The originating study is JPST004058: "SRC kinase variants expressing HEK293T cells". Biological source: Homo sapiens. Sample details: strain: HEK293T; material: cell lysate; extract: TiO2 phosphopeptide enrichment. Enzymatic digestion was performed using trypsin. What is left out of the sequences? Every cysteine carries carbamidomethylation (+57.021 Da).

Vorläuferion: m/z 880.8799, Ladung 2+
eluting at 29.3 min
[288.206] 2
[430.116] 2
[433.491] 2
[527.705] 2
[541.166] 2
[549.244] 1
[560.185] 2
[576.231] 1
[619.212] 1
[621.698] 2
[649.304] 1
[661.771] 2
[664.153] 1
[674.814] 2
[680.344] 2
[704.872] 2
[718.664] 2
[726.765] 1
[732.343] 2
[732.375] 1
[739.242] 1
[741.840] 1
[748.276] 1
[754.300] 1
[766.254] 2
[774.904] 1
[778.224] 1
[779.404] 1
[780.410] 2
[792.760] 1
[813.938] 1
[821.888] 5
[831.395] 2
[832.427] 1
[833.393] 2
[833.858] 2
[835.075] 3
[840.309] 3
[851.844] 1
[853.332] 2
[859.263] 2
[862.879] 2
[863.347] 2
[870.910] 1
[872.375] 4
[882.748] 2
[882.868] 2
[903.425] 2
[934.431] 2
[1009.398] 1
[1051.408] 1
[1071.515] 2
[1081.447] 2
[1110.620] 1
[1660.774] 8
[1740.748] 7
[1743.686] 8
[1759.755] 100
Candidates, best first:
* HAEASAIVEYAY(+79.97)NDK - highly likely, 90%
Modifications: phosphorylation on Y12 | Molecular formula: C74H110N19O29P | Monoisotopic mass: 1759.7454 Da | Error: -0.1 ppm | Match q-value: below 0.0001 | Protein: Pumilio homolog 3 (PUM3, Q15397) | Residues: 248-262 | Taxon: Homo sapiens | Residues whose order the peaks leave open: H1-I7, E9-Y10, Y12-K15
Marked peaks: b6-H2O (549.244), y4 (619.212), b7 (680.344), b8 (779.404), p-NH3(2+) (872.375), b10 (1071.515)